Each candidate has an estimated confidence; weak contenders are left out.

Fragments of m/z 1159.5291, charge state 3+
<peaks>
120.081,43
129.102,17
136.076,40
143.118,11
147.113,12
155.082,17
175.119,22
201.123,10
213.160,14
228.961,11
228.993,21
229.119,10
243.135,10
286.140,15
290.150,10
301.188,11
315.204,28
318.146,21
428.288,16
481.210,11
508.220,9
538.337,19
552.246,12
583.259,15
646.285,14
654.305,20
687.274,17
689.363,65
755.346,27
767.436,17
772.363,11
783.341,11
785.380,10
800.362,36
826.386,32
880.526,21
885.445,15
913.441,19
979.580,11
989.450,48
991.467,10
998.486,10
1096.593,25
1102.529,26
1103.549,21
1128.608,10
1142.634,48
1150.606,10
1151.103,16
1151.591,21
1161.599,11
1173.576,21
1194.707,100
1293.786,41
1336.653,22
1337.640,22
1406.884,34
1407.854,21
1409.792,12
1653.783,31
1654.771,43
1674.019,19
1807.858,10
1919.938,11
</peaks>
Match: AGNYFWEFENFGLTFPGYYALYATAYMNK(+27.99) - long shot, 35%
Matched peaks:
120.08,Imm-F
136.08,Imm-Y
318.15,int. PGY
481.21,int. PGYY
583.26,y4
654.31,y5
755.35,y6
826.39,y7
989.45,y8
1102.53,y9
1173.58,y10
1336.65,y11
1653.78,y14

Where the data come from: Digestion: trypsin. Precursors were fragmented using HCD; instrument: Orbitrap Exploris 480.